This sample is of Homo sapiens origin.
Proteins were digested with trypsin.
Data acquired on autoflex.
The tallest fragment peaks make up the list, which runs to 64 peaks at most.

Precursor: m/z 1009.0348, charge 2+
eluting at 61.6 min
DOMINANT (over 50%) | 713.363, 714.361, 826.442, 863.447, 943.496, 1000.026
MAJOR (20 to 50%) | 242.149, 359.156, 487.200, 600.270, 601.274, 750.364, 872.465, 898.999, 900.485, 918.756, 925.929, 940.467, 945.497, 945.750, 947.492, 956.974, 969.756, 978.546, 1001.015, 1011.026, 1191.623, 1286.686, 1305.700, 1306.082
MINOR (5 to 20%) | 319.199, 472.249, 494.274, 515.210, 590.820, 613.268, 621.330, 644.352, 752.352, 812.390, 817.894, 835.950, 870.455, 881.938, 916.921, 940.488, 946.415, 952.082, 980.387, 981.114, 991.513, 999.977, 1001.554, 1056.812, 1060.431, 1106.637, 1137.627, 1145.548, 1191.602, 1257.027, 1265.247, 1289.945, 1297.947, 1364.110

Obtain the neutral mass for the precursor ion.
2016.055 Da, the result of (m/z minus 1.00728) times 2.

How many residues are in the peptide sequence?
19 residues.

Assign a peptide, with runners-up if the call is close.
YGHELLINTLITSGADTAK
Est. probability: 99%

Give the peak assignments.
{"319.199": "y3", "359.156": "internal ADTA", "487.200": "b4", "600.270": "b5", "644.352": "y13-NH3++", "713.363": "b6", "750.364": "y8", "826.442": "b7", "863.447": "y9", "898.999": "y17++", "940.488": "b8", "1000.026": "precursor-H2O++", "1191.623": "y12", "1286.686": "y13-H2O"}

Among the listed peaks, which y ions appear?
y3, y8, y9, y12 and y17.

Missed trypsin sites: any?
None.